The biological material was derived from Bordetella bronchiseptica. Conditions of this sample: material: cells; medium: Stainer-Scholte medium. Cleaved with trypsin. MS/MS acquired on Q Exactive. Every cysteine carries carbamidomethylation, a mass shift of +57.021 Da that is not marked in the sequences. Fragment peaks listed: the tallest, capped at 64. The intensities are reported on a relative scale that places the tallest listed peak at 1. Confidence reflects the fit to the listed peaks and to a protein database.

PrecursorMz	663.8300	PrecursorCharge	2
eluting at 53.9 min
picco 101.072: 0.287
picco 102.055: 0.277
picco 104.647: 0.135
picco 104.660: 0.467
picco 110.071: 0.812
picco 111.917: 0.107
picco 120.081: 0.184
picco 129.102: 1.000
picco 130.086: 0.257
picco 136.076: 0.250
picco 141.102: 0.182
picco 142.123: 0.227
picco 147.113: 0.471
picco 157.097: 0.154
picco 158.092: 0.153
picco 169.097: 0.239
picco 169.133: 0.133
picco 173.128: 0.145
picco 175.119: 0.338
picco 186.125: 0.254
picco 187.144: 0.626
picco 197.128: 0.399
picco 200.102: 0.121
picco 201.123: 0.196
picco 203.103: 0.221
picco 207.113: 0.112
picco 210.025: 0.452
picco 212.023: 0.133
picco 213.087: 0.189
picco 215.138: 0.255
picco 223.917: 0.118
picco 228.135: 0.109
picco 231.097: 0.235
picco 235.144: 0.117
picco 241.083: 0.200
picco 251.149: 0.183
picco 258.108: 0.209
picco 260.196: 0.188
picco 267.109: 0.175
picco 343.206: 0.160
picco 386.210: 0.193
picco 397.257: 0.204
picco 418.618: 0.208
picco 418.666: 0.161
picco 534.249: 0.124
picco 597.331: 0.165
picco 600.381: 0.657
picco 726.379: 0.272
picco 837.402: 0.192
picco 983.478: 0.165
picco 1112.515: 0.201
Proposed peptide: LTEEQEAEHLK
Estimated confidence: 0.99
Chemical formula: C56H91N15O22
Precursor error: -0.6 ppm
Cleavages seen: 7 of 10
Protein match: Glutamine--fructose-6-phosphate aminotransferase [isomerizing] (glmS, Q7WE36)
Taxon: Bordetella bronchiseptica
Ions assigned:
101.072 immonium Q
102.055 immonium E
110.071 immonium H
129.102 y1-H2O
130.086 y1-NH3
147.113 y1
187.144 a2
197.128 b2-H2O
215.138 b2
260.196 y2
397.257 y3
597.331 y5
726.379 y6
837.402 y7-NH3
983.478 y8
1112.515 y9